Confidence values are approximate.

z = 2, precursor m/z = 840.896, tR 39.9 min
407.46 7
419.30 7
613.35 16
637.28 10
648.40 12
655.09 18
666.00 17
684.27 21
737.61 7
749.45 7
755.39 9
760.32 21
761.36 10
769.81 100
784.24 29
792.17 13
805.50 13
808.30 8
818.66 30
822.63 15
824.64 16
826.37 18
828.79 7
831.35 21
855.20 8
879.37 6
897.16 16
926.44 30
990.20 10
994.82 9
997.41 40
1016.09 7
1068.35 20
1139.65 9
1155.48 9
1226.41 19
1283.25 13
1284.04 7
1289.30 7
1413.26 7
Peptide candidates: {"AAPSAGSAAAAAEEEESR[Label:13C(6)]": "confident"}
PTMs: a heavy SILAC label on R18
Formula: C60[13C]6H107N21O30
Monoisotopic mass: 1679.7694 Da
Bonds covered: 12 of 17
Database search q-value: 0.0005
Species: Mus musculus
Precursor neutral mass: 1679.777 Da
Ion assignments:
655.09 y5
784.24 y6
855.20 y7
926.44 y8
997.41 y9
1068.35 y10
1139.65 y11
1226.41 y12
1283.25 y13
769.81 y16²⁺
805.50 y17²⁺
613.35 b8
684.27 b9
755.39 b10
826.37 b11
897.16 b12
1155.48 b14
637.28 y5-H2O
808.30 b11-H2O
879.37 b12-H2O

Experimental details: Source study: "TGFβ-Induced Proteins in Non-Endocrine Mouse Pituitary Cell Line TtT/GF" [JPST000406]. The sample originates from Mus musculus. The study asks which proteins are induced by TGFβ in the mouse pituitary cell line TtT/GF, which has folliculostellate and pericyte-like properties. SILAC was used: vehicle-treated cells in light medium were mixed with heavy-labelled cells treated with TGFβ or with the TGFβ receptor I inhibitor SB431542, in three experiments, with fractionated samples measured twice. Recorded for this sample: strain: TtT/GF; material: cultured cells; silac mix: vehicle (light) and SB431542 TGFβ receptor I inhibitor (heavy); fraction: fraction 2. Digestion: trypsin. The measurements were made on LTQ Orbitrap. Fragments were measured at unit resolution, so match them within 0.5 m/z.